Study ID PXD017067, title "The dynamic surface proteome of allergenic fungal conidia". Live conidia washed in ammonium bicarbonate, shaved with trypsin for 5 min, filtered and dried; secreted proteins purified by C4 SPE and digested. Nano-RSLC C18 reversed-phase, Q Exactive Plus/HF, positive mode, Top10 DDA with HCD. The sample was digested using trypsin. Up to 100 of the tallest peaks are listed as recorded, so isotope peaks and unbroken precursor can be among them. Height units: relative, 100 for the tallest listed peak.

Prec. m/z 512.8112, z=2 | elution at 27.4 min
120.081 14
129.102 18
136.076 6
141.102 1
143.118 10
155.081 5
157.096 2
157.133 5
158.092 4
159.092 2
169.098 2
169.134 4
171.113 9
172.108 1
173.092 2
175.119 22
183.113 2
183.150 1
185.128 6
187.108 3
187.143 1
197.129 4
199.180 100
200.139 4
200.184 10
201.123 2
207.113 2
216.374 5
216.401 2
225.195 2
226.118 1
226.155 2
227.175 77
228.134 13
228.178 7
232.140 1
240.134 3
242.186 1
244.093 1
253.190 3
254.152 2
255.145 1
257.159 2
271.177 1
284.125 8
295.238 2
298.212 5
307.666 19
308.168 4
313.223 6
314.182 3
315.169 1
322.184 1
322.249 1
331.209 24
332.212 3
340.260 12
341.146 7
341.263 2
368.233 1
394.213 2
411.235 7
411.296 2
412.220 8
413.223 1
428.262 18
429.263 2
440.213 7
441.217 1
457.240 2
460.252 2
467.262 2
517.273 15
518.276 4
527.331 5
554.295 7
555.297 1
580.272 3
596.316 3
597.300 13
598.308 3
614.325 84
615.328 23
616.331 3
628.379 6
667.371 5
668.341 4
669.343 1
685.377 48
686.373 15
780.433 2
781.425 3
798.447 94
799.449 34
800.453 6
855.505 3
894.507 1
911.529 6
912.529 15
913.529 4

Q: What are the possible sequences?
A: IILAPGEGVR (99%)

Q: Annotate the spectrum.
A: 129.102 -> GV-CO internal, 141.102 -> AP-CO internal, 155.081 -> PG internal, 157.096 -> GV internal, 157.133 -> LA-CO internal, 158.092 -> y1-NH3, 169.098 -> AP internal, 175.119 -> y1, 185.128 -> LA internal, 199.180 -> a2, 200.184 -> a2 M+1, 226.118 -> APG internal, 227.175 -> b2, 228.178 -> b2 M+1, 244.093 -> GEG internal, 257.159 -> y2-NH3, 284.125 -> PGE internal, 298.212 -> ILA internal, 307.666 -> y6++, 308.168 -> y6++ M+1, 314.182 -> y3-NH3, 322.249 -> b3-H2O, 331.209 -> y3, 332.212 -> y3 M+1, 340.260 -> b3, 341.146 -> PGEG internal, 341.263 -> b3 M+1, 411.296 -> b4, 440.213 -> PGEGV internal, 441.217 -> PGEGV internal M+1, 460.252 -> y4, 517.273 -> y5, 518.276 -> y5 M+1, 596.316 -> y6-H2O, 597.300 -> y6-NH3, 598.308 -> y6-NH3 M+1, 614.325 -> y6, 615.328 -> y6 M+1, 616.331 -> y6 M+2, 668.341 -> y7-NH3, 669.343 -> y7-NH3 M+1, 780.433 -> y8-H2O, 781.425 -> y8-NH3, 798.447 -> y8, 799.449 -> y8 M+1, 800.453 -> y8 M+2, 894.507 -> y9-NH3, 911.529 -> y9